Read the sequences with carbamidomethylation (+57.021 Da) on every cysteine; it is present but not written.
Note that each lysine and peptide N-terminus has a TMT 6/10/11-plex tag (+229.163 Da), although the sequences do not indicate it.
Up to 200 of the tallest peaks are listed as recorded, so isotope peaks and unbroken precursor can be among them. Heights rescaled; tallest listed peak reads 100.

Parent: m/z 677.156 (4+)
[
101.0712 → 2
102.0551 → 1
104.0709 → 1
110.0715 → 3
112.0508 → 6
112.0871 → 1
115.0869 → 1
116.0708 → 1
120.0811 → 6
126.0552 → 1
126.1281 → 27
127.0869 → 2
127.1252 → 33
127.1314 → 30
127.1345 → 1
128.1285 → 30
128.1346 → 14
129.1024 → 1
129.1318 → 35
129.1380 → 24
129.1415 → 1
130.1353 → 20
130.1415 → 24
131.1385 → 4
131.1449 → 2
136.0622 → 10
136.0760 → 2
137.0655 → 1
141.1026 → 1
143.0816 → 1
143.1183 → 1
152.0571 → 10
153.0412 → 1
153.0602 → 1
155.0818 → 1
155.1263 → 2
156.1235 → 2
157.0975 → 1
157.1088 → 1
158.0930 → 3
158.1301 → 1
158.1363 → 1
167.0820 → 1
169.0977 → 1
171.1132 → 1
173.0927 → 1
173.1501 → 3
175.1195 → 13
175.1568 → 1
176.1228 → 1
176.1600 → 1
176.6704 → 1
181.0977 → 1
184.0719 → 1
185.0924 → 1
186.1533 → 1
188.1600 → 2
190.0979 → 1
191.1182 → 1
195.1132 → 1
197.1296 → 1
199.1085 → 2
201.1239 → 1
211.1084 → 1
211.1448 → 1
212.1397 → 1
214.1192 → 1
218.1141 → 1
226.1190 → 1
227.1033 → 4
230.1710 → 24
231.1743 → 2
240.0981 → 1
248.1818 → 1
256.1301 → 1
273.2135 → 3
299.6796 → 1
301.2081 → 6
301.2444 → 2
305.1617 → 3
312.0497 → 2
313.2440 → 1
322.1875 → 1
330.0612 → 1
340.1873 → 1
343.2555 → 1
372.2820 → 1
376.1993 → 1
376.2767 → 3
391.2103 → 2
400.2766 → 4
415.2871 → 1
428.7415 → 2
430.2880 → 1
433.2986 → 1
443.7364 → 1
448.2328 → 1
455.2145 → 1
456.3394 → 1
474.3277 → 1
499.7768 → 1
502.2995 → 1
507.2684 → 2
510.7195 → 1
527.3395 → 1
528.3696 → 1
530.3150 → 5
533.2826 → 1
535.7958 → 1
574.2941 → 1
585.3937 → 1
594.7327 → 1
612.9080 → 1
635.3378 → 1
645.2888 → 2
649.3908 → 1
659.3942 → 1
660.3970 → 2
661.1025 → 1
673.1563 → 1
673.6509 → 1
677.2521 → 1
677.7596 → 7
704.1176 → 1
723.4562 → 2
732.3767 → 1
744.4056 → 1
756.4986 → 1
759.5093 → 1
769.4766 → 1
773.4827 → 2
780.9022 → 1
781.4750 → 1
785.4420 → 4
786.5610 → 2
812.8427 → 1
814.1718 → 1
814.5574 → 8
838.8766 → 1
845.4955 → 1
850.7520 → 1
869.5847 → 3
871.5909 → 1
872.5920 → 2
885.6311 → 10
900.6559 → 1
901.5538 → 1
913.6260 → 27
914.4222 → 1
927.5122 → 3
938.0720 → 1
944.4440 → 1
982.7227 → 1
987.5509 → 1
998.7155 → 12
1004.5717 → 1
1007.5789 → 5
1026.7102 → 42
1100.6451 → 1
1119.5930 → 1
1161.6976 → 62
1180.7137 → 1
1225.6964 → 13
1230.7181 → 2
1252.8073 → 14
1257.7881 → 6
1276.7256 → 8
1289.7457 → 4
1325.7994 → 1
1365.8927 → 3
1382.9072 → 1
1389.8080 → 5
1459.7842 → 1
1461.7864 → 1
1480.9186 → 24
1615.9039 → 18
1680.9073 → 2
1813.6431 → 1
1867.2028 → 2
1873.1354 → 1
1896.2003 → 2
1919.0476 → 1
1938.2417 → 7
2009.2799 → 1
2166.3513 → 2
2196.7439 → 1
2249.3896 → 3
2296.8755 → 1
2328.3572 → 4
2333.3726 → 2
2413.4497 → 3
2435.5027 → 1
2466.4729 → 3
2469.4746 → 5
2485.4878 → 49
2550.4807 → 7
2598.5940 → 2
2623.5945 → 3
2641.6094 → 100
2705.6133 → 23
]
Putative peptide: AVGKVIPELN[Deamidated]GKLTGM[Oxidation]AFR [0.99]
Monoisotopic mass: 2704.5918 Da; Intensity explained: 61%; Bond coverage: 12 of 18; Taxon: Homo sapiens; Observed mass: 2704.595 Da; Order taken from the database: G3-K4, P7-E8, K12-G15, M16-A17
Assigned peaks: 102.0551 imm E | 112.0871 imm R-NH3 | 120.0811 imm F | 126.1281 reporter ion | 127.1252 reporter ion | 127.1314 reporter ion | 127.1345 reporter ion | 128.1285 reporter ion | 128.1346 reporter ion | 129.1318 reporter ion | 129.1380 reporter ion | 129.1415 reporter ion | 130.1353 reporter ion | 130.1415 reporter ion | 131.1385 reporter ion | 131.1449 reporter ion | 157.1088 y1-H2O | 158.0930 y1-NH3 | 175.1195 y1 | 176.1228 y1 13C | 230.1710 intact tag | 231.1743 intact tag 13C | 273.2135 a1 | 301.2081 b1 | 305.1617 y2-NH3 | 322.1875 y2 | 340.1873 int IPE | 372.2820 a2 | 376.1993 y3-NH3 | 400.2766 b2 | 455.2145 int PELN[Deamidated] | 528.3696 int GKL | 530.3150 int N[Deamidated]GK | 533.2826 y5-CH4SO | 769.4766 b11++ | 786.5610 a4 | 814.5574 b4 | 885.6311 a5 | 913.6260 b5 | 998.7155 a6 | 1026.7102 b6 | 1161.6976 y9-CH4SO | 1225.6964 y9 | 1252.8073 b8 | 1276.7256 y10-CH4SO | 1365.8927 b9 | 1389.8080 y11-CH4SO | 1480.9186 b10 | 1615.9039 y13-CH4SO | 2166.3513 b15 | 2249.3896 b16-CH4SO | 2705.6133 parent

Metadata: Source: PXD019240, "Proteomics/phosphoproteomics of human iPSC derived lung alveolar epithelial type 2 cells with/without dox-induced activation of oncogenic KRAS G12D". Biological source: Homo sapiens. Sample conditions: strain: iPSC line with NKX2-1 GFP and SFTPC tdTomato reporters; material: iPSC-derived alveolar epithelial type 2 cells; genotype: doxycycline-inducible KRAS G12D in AAVS1; extract: phosphopeptide enrichment; tmt mix: doxycycline vs vehicle. The digestion used trypsin. The instrument in this experiment was Q Exactive HF-X. These are deconvoluted peaks, so an ion of higher charge, the precursor included, can appear at its 1+ m/z.